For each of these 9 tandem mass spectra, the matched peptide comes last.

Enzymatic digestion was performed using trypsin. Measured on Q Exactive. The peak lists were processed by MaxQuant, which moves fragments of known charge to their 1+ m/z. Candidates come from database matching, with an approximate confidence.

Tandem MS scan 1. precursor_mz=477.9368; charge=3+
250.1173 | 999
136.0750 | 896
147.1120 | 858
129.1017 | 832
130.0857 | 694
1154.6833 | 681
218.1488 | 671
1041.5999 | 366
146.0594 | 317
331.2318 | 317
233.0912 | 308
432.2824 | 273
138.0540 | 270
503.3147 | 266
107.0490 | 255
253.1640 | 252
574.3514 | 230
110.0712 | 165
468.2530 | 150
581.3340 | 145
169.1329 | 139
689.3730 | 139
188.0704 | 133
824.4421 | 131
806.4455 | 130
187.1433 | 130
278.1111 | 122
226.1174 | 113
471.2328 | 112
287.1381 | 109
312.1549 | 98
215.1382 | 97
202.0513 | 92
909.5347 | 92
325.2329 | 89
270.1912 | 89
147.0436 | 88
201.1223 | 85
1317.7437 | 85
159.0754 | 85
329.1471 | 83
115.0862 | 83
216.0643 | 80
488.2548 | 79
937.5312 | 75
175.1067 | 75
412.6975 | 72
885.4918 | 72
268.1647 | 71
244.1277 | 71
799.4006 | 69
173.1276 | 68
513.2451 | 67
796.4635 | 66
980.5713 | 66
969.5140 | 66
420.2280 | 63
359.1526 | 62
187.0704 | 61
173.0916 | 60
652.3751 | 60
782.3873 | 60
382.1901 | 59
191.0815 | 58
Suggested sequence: NYLRPVDAATLAK, 0.99
Formula: C64H106N18O19; Measured neutral mass: 1430.789 Da
Identified fragments:
ion	m/z
y1	147.1120
y2	218.1488
y3	331.2318
y4	432.2824
y5	503.3147
y6	574.3514
y7	689.3730
y9	885.4918
y10	1041.5999
y11	1154.6833
y12	1317.7437
b2	278.1111
y1-18	129.1017
y1-17	130.0857
y2-17	201.1223
a2	250.1173
internal DA-28	159.0754
internal AT	173.0916
internal DA	187.0704
internal TL-28	187.1433
internal TL	215.1382
internal AAT-18	226.1174
internal AAT	244.1277
internal LR	270.1912
internal PVD	312.1549
internal DAAT	359.1526
internal RPVD	468.2530
imm(Y)	136.0750

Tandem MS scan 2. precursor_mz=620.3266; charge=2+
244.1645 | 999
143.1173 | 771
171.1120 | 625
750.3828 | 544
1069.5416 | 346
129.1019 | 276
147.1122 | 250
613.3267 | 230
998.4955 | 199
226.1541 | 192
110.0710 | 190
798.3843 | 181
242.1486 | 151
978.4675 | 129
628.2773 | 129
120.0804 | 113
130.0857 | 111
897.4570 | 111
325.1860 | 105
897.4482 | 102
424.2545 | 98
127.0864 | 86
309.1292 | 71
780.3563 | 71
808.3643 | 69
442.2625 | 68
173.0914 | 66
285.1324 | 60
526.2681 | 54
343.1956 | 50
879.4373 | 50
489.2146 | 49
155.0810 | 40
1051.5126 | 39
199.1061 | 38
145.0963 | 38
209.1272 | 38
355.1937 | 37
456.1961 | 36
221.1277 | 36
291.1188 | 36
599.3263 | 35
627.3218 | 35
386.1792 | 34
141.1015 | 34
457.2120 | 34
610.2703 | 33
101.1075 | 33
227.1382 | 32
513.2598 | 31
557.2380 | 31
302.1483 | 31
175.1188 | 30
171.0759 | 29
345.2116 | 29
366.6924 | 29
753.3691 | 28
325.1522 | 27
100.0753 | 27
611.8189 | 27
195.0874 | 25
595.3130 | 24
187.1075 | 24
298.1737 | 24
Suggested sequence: AVATFHGNPTPK, 0.99
Formula: C56H86N16O16; Measured neutral mass: 1238.639 Da
Identified fragments:
ion	m/z
y1	147.1122
y2	244.1645
y3	345.2116
y4	442.2625
y6	613.3267
y7	750.3828
y8	897.4570
y9	998.4955
y10	1069.5416
b2	171.1120
b3	242.1486
b4	343.1956
b6	627.3218
b8	798.3843
y1-18	129.1019
y1-17	130.0857
y2-18	226.1541
y2-17	227.1382
y4-18	424.2545
y6-18	595.3130
y7-18^2	366.6924
y8-18	879.4373
y10-18^2	526.2681
b4-18	325.1860
b10-18	978.4675
a2	143.1173
a6	599.3263
internal AT-28	145.0963
internal AT-18	155.0810
internal AT	173.0914
internal HG	195.0874
internal PT	199.1061
internal FH	285.1324
internal HGN	309.1292
internal TFH	386.1792
internal FHGN	456.1961
imm(K)	101.1075
imm(H)	110.0710
imm(F)	120.0804

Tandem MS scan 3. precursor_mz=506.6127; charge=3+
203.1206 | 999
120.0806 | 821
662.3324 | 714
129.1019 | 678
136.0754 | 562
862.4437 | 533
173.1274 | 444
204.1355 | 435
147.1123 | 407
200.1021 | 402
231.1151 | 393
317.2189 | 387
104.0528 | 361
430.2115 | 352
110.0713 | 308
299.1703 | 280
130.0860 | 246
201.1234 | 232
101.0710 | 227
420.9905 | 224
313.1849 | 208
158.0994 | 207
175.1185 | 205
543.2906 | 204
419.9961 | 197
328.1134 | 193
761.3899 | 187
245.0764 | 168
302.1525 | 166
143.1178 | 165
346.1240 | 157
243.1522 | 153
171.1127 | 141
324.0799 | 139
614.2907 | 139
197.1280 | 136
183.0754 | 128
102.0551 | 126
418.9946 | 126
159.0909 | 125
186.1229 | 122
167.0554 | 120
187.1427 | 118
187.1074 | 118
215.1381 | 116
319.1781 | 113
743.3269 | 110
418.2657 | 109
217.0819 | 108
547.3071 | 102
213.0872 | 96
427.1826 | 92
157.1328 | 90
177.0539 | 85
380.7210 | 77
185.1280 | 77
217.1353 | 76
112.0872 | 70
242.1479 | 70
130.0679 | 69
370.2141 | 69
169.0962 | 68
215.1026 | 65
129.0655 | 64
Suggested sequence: MVAQLLTVDETLGK, 0.99
Formula: C66H116N16O22S; Measured neutral mass: 1516.816 Da
Identified fragments:
ion	m/z
y1	147.1123
y2	204.1355
y3	317.2189
y4	418.2657
y5	547.3071
y6	662.3324
y8	862.4437
b2	231.1151
b3	302.1525
b4	430.2115
b5	543.2906
y1-18	129.1019
y1-17	130.0860
y2-18	186.1229
y2-17	187.1074
y4-17^2	201.1234
a2	203.1206
internal VA-28	143.1178
internal VA	171.1127
internal LT-28	187.1427
internal LT-18	197.1280
internal AQ	200.1021
internal VD	215.1026
internal LT	215.1381
internal DE-28	217.0819
internal QL	242.1479
internal DE	245.0764
internal VAQ	299.1703
internal AQL	313.1849
internal DET-18	328.1134
internal DET	346.1240
imm(Q)	101.0710
imm(E)	102.0551
imm(M)	104.0528

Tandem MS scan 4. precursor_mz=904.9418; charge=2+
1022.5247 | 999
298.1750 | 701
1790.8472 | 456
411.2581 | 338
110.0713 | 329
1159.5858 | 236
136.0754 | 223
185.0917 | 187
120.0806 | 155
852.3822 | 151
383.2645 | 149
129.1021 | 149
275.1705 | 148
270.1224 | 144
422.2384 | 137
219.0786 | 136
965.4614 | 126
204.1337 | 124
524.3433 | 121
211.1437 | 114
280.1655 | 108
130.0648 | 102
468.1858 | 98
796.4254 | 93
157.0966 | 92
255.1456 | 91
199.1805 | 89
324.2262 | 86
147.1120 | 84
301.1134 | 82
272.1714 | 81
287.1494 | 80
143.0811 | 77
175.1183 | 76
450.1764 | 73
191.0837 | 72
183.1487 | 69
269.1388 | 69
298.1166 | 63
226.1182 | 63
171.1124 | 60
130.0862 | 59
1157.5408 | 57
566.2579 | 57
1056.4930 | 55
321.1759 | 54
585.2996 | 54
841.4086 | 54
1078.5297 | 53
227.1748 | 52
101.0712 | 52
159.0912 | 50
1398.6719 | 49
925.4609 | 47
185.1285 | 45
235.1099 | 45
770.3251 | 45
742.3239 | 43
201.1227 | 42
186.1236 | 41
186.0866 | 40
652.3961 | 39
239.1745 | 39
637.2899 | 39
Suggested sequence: QWSTFHPEFTYLPR, 0.90
Formula: C87H117N21O22; Measured neutral mass: 1807.869 Da
Identified fragments:
ion	m/z
y1	175.1183
y2	272.1714
y6	796.4254
y7	925.4609
y8	1022.5247
y9	1159.5858
y2-17	255.1456
b2-17	298.1166
b6-17	770.3251
a1	101.0712
a2	287.1494
imm(H)	110.0713
imm(F)	120.0806
imm(Y)	136.0754
imm(W)	159.0912

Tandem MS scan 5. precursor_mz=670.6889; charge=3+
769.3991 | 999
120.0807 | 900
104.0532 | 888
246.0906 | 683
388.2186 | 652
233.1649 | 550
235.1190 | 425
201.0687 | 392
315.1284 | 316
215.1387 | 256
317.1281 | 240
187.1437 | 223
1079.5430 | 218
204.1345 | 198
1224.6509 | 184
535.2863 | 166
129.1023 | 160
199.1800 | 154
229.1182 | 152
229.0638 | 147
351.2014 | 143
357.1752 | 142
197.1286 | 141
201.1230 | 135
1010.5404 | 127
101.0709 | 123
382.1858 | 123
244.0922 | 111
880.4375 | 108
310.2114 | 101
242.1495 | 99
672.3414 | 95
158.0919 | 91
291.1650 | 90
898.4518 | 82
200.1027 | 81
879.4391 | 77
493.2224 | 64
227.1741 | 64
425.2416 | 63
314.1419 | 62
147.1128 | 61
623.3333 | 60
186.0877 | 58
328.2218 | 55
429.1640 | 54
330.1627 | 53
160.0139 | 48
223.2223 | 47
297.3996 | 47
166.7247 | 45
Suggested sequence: MNAQDLITLLQPHFPSGK, 0.99
Formula: C90H144N24O26S; Measured neutral mass: 2009.045 Da
Identified fragments:
ion	m/z
y1	147.1128
y2	204.1345
y3	291.1650
y4	388.2186
y5	535.2863
y6	672.3414
y7	769.3991
y9	1010.5404
b2	246.0906
b3	317.1281
y1-18	129.1023
y8-18	879.4391
y8-17	880.4375
b2-17	229.0638
internal NA-28	158.0919
internal NA	186.0877
internal IT-28	187.1437
internal IT-18	197.1286
internal LI-28	199.1800
internal AQ	200.1027
internal DL-28	201.1230
internal IT	215.1387
internal LI	227.1741
internal DL	229.1182
internal PH	235.1190
internal LQ	242.1495
internal QD	244.0922
internal LIT-18	310.2114
internal AQD	315.1284
internal LIT	328.2218
internal QDL	357.1752
internal PHF	382.1858
imm(Q)	101.0709
imm(M)	104.0532
imm(F)	120.0807

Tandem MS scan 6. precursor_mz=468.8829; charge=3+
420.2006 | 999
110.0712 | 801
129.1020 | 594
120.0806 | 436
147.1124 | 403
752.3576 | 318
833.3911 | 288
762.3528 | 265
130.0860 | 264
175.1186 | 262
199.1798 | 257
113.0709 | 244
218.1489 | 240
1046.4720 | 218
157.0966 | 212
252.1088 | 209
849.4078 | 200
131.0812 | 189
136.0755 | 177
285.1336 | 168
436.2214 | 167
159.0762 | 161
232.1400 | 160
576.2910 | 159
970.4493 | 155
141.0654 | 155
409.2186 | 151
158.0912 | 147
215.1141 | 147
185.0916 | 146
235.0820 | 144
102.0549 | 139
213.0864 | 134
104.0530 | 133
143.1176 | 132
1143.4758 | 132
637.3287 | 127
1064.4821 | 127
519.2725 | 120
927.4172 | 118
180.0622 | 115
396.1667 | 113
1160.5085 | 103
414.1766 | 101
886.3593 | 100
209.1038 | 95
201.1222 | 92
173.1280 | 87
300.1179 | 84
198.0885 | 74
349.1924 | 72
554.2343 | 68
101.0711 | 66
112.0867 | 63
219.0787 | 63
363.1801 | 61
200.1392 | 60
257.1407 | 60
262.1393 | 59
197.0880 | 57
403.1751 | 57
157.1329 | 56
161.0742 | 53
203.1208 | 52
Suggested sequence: GTEFHAGEGVGMGR, 0.99
Formula: C58H89N19O20S; Measured neutral mass: 1403.627 Da
Identified fragments:
ion	m/z
y1	175.1186
y2	232.1400
y3	363.1801
y4	420.2006
y5	519.2725
y6	576.2910
y8	762.3528
y9	833.3911
y10	970.4493
b2	159.0762
b9	886.3593
y1-17	158.0912
y2-17	215.1141
y4-17	403.1751
b2-18	141.0654
b5-18	554.2343
a2	131.0812
internal GV-28	129.1020
internal GV	157.0966
internal HA	209.1038
internal FH-28	257.1407
internal FH	285.1336
internal EFH-18	396.1667
internal EFH	414.1766
imm(E)	102.0549
imm(M)	104.0530
imm(H)	110.0712
imm(R-17)	112.0867
imm(F)	120.0806

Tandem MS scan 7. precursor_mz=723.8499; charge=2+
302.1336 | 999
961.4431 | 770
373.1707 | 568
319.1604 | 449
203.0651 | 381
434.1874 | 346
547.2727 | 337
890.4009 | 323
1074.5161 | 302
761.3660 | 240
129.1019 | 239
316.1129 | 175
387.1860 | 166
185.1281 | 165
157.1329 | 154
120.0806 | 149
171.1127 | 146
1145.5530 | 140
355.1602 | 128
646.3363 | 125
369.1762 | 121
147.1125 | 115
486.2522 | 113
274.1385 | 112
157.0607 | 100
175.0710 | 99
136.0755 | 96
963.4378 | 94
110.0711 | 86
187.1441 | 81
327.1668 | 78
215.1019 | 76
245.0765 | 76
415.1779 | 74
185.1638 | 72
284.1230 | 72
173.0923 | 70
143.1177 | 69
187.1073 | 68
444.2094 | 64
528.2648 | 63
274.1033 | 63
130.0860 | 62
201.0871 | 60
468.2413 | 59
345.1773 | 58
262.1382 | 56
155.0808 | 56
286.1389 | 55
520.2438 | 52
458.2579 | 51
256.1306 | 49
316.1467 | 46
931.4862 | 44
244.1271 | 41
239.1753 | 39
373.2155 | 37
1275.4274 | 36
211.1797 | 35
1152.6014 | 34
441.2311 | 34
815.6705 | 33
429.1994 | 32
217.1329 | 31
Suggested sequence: SDVALAEDVIDGDK, 0.99
Formula: C60H99N15O26; Measured neutral mass: 1445.685 Da
Identified fragments:
ion	m/z
y1	147.1125
y2	262.1382
y3	319.1604
y4	434.1874
y5	547.2727
y6	646.3363
y7	761.3660
y8	890.4009
y9	961.4431
y10	1074.5161
y11	1145.5530
b2	203.0651
b3	302.1336
b4	373.1707
b5	486.2522
y1-18	129.1019
y1-17	130.0860
y2-18	244.1271
b3-18	284.1230
b4-18	355.1602
b5-18	468.2413
a2	175.0710
a3	274.1385
a4	345.1773
a5	458.2579
internal VA-28	143.1177
internal AL-28	157.1329
internal VA	171.1127
internal AE-28	173.0923
internal AL	185.1281
internal DV-28	187.1073
internal AE	201.0871
internal DV	215.1019
internal ED	245.0765
internal DVA	286.1389
internal AED	316.1129
internal AEDV	415.1779
internal LAED	429.1994

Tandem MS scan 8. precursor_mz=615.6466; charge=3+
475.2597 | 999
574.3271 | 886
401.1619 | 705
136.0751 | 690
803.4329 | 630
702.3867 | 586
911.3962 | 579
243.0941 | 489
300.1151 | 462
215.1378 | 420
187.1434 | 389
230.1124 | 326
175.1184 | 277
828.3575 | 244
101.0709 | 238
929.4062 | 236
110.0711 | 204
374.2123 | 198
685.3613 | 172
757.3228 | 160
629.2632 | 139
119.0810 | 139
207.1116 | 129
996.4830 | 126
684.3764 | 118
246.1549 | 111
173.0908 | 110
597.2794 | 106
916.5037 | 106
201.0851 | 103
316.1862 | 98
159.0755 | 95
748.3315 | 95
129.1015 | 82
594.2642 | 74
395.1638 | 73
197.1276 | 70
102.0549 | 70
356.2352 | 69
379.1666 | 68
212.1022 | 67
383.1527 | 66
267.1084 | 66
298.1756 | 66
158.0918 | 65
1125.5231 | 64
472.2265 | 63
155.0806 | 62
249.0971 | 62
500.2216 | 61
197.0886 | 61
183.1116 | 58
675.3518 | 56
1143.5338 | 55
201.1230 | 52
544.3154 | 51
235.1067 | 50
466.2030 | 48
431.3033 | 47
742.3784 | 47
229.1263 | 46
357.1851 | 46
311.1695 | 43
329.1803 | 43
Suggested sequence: YAQHEQATLTQVTQAR, 0.99
Formula: C78H125N25O27; Measured neutral mass: 1843.918 Da
Identified fragments:
ion	m/z
y1	175.1184
y2	246.1549
y3	374.2123
y4	475.2597
y5	574.3271
y6	702.3867
y7	803.4329
b2	235.1067
b4	500.2216
b5	629.2632
b6	757.3228
b6^2	379.1666
b7	828.3575
b8	929.4062
b10	1143.5338
y1-17	158.0918
y2-17	229.1263
y3-17	357.1851
y6-18	684.3764
y6-17	685.3613
b8-18	911.3962
b10-18	1125.5231
a2	207.1116
a4	472.2265
internal AT-18	155.0806
internal AT	173.0908
internal VT-18	183.1116
internal TL-28	187.1434
internal TL-18	197.1276
internal VT	201.1230
internal TQ-18	212.1022
internal TL	215.1378
internal TQ	230.1124
internal HE-18	249.0971
internal HE	267.1084
internal TLT-18	298.1756
internal TQV-18	311.1695
internal TLT	316.1862
internal TQV	329.1803
internal QHE	395.1638
internal AQHE	466.2030
imm(Q)	101.0709
imm(E)	102.0549
imm(H)	110.0711
imm(Y)	136.0751

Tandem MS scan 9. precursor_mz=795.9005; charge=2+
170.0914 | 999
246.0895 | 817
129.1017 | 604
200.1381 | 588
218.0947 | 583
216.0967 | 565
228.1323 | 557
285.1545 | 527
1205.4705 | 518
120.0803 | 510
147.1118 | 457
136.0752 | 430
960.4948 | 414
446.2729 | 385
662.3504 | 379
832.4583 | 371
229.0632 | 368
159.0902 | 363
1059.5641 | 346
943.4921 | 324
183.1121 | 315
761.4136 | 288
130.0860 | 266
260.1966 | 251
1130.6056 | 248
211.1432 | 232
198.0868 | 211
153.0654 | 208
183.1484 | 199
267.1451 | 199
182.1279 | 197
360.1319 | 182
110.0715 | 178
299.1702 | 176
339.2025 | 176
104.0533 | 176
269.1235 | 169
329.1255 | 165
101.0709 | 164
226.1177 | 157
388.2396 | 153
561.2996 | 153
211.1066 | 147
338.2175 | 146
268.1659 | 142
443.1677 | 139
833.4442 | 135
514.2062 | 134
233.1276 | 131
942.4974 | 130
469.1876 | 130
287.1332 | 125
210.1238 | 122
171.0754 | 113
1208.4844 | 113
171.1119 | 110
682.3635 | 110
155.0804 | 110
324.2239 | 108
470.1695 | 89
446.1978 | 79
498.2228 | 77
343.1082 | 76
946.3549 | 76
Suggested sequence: NMNTAVQAVTDWLK, 0.99
Formula: C69H111N19O22S; Measured neutral mass: 1589.786 Da
Identified fragments:
ion	m/z
y1	147.1118
y2	260.1966
y3	446.2729
y4	561.2996
y5	662.3504
y6	761.4136
y7	832.4583
y10	1130.6056
b2	246.0895
b3	360.1319
y1-18	129.1017
y1-17	130.0860
y8-18	942.4974
b2-17	229.0632
b3-17	343.1082
b4-18	443.1677
b5-18	514.2062
a2	218.0947
internal NTA-18	269.1235
internal NTA	287.1332
internal AVQ	299.1702
imm(Q)	101.0709
imm(M)	104.0533
imm(W)	159.0902